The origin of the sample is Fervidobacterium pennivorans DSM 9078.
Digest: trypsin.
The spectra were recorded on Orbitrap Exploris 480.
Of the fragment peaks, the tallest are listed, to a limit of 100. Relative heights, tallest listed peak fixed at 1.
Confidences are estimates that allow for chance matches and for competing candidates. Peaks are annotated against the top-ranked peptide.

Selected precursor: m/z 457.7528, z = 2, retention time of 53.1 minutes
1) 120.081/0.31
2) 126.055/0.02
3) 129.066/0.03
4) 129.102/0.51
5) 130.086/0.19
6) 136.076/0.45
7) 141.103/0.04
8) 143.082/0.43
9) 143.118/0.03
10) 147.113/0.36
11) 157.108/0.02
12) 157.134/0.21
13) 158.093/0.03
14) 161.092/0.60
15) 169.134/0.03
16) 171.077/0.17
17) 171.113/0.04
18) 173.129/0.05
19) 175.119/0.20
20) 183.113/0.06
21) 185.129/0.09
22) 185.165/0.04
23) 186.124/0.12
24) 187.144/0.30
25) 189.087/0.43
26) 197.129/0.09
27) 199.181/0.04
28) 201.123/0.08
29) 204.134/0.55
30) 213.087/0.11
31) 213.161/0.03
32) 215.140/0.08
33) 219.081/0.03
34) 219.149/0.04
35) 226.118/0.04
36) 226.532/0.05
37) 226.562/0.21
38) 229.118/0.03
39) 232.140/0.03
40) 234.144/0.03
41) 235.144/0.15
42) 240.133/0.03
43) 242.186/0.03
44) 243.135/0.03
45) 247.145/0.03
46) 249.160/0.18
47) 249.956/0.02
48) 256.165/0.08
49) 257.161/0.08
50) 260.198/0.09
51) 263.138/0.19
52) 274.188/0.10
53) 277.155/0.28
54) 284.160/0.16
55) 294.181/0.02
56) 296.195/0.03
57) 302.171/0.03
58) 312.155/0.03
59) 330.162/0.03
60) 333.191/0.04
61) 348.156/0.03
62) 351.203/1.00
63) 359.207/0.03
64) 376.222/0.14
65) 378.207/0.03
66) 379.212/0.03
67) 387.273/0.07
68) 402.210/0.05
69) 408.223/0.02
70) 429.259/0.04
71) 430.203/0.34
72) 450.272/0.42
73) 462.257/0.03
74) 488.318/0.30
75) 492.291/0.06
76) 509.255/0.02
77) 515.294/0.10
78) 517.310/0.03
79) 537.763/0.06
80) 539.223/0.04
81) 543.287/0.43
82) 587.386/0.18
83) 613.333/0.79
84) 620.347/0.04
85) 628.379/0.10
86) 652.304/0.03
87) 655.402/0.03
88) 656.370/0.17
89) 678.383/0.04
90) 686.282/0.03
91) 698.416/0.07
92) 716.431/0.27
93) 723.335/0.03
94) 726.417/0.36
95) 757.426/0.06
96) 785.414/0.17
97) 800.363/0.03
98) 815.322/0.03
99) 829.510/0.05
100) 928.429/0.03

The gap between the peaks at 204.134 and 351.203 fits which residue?
The distance between the peaks is 147.069, which fits the residue mass of phenylalanine (F), 147.068.

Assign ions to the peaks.
* 120.081 = imm. F
* 129.102 = y(1)-H2O
* 130.086 = y(1)-NH3
* 136.076 = imm. Y
* 147.113 = y(1)
* 161.092 = a(2)
* 171.077 = b(2)-H2O
* 186.124 = y(2)-H2O
* 187.144 = internal-TI-CO
* 189.087 = b(2)
* 197.129 = internal-TI-H2O
* 204.134 = y(2)
* 215.140 = internal-TI
* 219.149 = internal-VF-CO
* 235.144 = internal-YV-CO
* 247.145 = internal-VF
* 249.160 = internal-IY-CO
* 263.138 = internal-YV
* 277.155 = internal-IY
* 284.160 = b(3)-H2O
* 302.171 = b(3)
* 333.191 = y(3)-H2O
* 351.203 = y(3)
* 376.222 = internal-IYV
* 450.272 = y(4)
* 613.333 = y(5)
* 726.417 = y(6)

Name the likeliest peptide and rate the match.
STIYVFGK (confidence 99%)
Further peaks fit a co-eluting peptide: RGSEIIEVTIVR, 3+, precursor 457.94. Ions: y(1) 175.119, y(2) 274.188, y(3) 387.273, b(4) 430.203, y(4) 488.318, b(5) 543.287, y(5) 587.386, b(6) 656.370, y(6) 716.431, b(7) 785.414, y(7) 829.510